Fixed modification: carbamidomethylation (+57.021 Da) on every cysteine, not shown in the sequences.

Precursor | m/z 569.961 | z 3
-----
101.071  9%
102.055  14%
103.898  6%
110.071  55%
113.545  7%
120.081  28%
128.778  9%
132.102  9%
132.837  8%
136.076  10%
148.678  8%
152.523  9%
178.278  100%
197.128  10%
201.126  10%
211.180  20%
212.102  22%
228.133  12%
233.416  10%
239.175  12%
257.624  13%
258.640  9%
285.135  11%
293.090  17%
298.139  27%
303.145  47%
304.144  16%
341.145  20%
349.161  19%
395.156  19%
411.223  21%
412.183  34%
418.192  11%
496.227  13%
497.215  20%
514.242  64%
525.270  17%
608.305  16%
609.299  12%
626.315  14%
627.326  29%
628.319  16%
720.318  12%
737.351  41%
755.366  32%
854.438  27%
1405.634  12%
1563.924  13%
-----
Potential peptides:
1) NPEAITEVVQLPNHF (99%)
Formula: C77H118N20O24 | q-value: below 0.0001 | Measured neutral mass: 1706.861 Da | Peptide ends: one end was not made by the enzyme | Stretches of unproven order: N1-P2, V9-Q10, P12-N13, H14-F15
Peak identities:
303.145,y2
514.242,y4
257.624,y4(2+)
627.326,y5
212.102,b2
341.145,b3
412.183,b4
525.270,b5
626.315,b6
755.366,b7
854.438,b8
285.135,y2-H2O
496.227,y4-H2O
497.215,y4-NH3
395.156,b4-NH3
608.305,b6-H2O
609.299,b6-NH3
737.351,b7-H2O
228.133,internal-VQ
298.139,internal-PEA
349.161,internal-PNH
411.223,internal-PEAI
101.071,Imm-Q
102.055,Imm-E
110.071,Imm-H
120.081,Imm-F

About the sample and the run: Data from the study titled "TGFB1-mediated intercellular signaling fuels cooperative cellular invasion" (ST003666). The sample material stems from Homo sapiens. The sample: material: conditioned medium; strain: leader subpopulation. Protease: trypsin. For these measurements the instrument was Thermo Orbitrap Fusion Lumos Tribrid and fragmentation was done by HCD.